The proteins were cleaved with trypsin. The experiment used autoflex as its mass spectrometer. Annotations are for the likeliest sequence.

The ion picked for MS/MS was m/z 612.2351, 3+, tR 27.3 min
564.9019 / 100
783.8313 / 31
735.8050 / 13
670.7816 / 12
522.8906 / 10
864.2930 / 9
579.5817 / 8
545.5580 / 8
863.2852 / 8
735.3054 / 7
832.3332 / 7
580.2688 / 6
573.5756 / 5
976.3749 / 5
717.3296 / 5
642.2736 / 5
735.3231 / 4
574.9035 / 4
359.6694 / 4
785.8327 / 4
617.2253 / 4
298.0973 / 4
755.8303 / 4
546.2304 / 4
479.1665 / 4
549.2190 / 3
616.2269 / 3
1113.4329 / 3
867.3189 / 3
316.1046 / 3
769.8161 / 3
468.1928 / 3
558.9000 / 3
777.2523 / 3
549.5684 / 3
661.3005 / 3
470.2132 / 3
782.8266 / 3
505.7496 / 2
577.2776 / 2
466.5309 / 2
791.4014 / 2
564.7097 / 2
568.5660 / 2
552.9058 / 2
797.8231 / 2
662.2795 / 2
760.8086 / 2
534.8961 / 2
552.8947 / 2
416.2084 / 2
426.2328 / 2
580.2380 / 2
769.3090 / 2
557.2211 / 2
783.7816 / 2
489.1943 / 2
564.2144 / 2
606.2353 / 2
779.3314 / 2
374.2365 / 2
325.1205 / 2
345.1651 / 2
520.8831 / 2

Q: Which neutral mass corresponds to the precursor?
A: Computed: 1833.683 Da. Method: (m/z − 1.00728) × 3.

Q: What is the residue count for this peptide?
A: 15 residues in total.

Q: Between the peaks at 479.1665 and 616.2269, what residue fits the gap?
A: The separation is 137.0604, consistent with histidine (H) at residue mass 137.0589.

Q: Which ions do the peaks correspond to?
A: [(316.10, "y2 +C(cam)H"), (479.17, "y3 +Y"), (616.23, "y4 +H"), (863.29, "y6 +SC(cam)"), (976.37, "y7 +L"), (1113.43, "y8 +H"), (557.22, "y8^2"), (642.27, "y10^2 +GI"), (670.78, "y11^2 +G"), (735.31, "y12^2 +E"), (783.83, "y13^2 +P"), (522.89, "y13^3"), (867.32, "y14^2 +S(ph)"), (298.10, "y2-H2O"), (579.58, "precursor-H3PO4^3"), (606.24, "precursor-H2O^3"), (735.81, "y12^2 isotope"), (864.29, "y6 isotope")]

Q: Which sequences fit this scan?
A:
- TS(ph)PEGGIHLSC(cam)HYC(cam)H (confidence 90%)
- T(ph)SPEGGIHLSC(cam)HYC(cam)H (confidence 5%)
The fragments leave the site open.